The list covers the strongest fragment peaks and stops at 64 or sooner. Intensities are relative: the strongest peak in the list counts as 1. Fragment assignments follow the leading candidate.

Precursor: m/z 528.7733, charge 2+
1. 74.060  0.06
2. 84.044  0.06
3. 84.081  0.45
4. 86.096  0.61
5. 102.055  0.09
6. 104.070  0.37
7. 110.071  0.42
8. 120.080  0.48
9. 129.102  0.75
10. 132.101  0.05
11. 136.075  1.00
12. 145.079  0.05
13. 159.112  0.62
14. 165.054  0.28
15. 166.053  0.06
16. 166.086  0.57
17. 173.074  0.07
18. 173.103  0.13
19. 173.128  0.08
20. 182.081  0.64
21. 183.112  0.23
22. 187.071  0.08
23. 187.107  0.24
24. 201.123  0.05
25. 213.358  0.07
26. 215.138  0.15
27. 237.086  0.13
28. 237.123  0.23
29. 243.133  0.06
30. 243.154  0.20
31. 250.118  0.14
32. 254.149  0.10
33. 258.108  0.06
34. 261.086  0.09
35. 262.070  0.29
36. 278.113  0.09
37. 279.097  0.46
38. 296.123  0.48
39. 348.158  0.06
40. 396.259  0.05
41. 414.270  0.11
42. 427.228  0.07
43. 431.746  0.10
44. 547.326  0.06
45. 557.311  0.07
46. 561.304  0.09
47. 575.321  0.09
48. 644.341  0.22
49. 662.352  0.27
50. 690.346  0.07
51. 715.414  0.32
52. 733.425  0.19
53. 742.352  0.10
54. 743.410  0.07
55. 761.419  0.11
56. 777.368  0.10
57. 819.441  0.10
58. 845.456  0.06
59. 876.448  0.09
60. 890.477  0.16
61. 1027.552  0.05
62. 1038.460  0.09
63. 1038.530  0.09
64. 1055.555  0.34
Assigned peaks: 182.081: y1 +Y, 296.123: y2 +N, 187.107: b2 +SV, 414.270: b4 +KV, 561.304: b5 +M[Oxidation], 662.352: b6 +T, 761.419: b7 +V, 278.113: y2-H2O, 279.097: y2-NH3, 396.259: b4-H2O, 644.341: b6-H2O, 743.410: b7-H2O, 159.112: a2, 733.425: a7, 348.158: int(VM[Oxidation]T), 74.060: imm. T, 84.081: imm. K-NH3, 136.075: imm. Y
Possible peptides:
- SVKVM[Oxidation]TVNY (almost certain)
Theoretical neutral mass: 1055.5321 Da | Protein: Small ribosomal subunit protein mS25 (MRPS25, P82663) | Location: 26-34 | Observed mass: 1055.532 Da

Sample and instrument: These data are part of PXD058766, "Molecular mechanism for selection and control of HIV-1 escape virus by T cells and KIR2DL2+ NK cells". Species in the dataset: Homo sapiens and Human immunodeficiency virus 1. Sample conditions: strain: CD4.221-C*12:02; material: B lymphoblastoid cells; treatment: HIV-1 NL4-3 infection; genotype: virus wild type; time: 3 days post infection; extract: HLA class I peptides (W6/32 immunoprecipitation); fraction: even fraction pool. These are peptides measured without any protease digest. Acquisition instrument: Q Exactive HF.